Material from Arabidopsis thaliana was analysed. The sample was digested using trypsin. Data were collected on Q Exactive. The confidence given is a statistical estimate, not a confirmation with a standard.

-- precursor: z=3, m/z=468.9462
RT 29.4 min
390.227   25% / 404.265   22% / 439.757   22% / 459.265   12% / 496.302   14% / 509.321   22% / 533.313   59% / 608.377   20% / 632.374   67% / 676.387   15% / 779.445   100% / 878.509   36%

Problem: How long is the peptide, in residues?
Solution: The peptide is 12 residues long.

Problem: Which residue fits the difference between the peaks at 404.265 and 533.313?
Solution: The gap equals 129.048 and corresponds to glutamate (E), which has a residue mass of 129.043.

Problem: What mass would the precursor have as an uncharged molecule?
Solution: Multiplying (m/z − 1.00728) by 3 gives a neutral mass of 1403.817 Da.

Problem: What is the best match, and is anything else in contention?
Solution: QALTLVFVETKR [near certain]

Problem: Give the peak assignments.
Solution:
mz,ion
404.265,y3+
533.313,y4+
632.374,y5+
779.445,y6+
390.227,y6++
878.509,y7+
439.757,y7++
496.302,y8++
608.377,b6-H2O+

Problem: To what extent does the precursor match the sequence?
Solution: theoretical_mz=468.9452; error=+2.2 ppm.

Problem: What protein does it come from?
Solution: DEAD-box ATP-dependent RNA helicase 37 (RH37, Q84W89), residues 418 to 429 (other genes whose proteins hold it: 2).